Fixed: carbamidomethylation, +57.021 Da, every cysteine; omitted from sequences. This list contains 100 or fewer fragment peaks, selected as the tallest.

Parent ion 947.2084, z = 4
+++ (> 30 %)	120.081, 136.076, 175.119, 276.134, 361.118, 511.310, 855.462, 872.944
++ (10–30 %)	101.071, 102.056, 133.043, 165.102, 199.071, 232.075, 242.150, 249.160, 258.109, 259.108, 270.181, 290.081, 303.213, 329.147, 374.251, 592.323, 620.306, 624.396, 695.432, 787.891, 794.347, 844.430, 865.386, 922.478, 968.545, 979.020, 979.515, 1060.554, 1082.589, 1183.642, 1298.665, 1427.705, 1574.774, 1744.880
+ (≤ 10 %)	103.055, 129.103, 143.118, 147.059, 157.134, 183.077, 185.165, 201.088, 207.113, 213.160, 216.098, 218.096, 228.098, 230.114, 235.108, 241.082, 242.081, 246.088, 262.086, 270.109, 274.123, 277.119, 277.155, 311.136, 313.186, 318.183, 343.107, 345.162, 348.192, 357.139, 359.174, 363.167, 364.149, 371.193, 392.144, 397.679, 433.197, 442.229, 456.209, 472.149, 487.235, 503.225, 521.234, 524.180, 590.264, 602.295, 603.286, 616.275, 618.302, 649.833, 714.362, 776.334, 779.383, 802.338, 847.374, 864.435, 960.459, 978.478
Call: (carb)-FQSSAVMALQEACEAYLVGLFEDTNLCAIHAKR
P(correct): 0.99
Modified residues: carbamylation on the N-terminus
Elemental formula: C164H257N45O52S3
Monoisotopic mass: 3784.8011 Da
Explained intensity: 79%
Backbone bonds with an ion: 21 of 32
Protein: Histone H3.1 (H3C1, P68431)
Position in protein: 85-117
Observed mass: 3784.804 Da
Identified fragments:
y1 175.119
y2 303.213
y3 374.251
y4 511.310
y5 624.396
y6 695.432
y7 855.462
y8 968.545
y9 1082.589
y10 1183.642
y10²⁺ 592.323
y11 1298.665
y11²⁺ 649.833
y12 1427.705
y12²⁺ 714.362
y13 1574.774
y13²⁺ 787.891
y14²⁺ 844.430
y15 1744.880
y15²⁺ 872.944
y16²⁺ 922.478
y17²⁺ 979.020
y18²⁺ 1060.554
b7 794.347
b8 865.386
b9 978.478
y13-NH3²⁺ 779.383
y15-NH3²⁺ 864.435
b7-H2O 776.334
b8-H2O 847.374
b9-H2O 960.459
EA-H2O internal 183.077
LV-CO internal 185.165
EA internal 201.088
AY-CO internal 207.113
LV internal 213.160
QS internal 216.098
QE-CO internal 230.114
AC internal 232.075
AY internal 235.108
LQ internal 242.150
YL-CO internal 249.160
QE internal 258.109
FE-H2O internal 259.108
CE-CO internal 262.086
LVG internal 270.181
LC internal 274.123
FE internal 277.119
YL internal 277.155
CE internal 290.081
QEA-H2O internal 311.136
ALQ internal 313.186
GLF internal 318.183
QEA internal 329.147
EAC-H2O internal 343.107
LCA internal 345.162
AYL internal 348.192
EAC internal 361.118
EAY internal 364.149
LQE internal 371.193
FED internal 392.144
ALQE internal 442.229
CEAY internal 524.180
Q immonium 101.071
E immonium 102.056
F immonium 120.081
C(cam) immonium 133.043
Y immonium 136.076
y17²⁺+i 979.515

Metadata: Source species: Homo sapiens. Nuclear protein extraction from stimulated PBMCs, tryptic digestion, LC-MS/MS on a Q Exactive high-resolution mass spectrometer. Protease used: trypsin. The peptide ions were fragmented by HCD.